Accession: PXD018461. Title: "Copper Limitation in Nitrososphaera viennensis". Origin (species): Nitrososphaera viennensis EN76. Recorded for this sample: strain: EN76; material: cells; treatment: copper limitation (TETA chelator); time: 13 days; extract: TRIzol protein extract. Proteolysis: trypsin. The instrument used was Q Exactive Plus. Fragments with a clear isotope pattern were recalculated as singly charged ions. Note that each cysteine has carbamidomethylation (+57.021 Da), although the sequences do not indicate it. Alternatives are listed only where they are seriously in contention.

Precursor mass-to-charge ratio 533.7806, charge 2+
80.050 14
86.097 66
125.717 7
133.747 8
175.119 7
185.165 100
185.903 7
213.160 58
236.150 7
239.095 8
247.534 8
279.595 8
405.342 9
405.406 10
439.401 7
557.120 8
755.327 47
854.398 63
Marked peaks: 86.097 -> Imm-L/I; 175.119 -> y1; 185.165 -> a2; 213.160 -> b2; 755.327 -> y6; 854.398 -> y7
Possible sequences: {"VLVDSYSQR": 0.90}
Formula: C46H75N13O16 | Monoisotopic mass: 1065.5455 Da | Species: Nitrososphaera viennensis | Precursor neutral mass: 1065.547 Da | Order not fixed by the main ion series: V1-L2, D4-Q8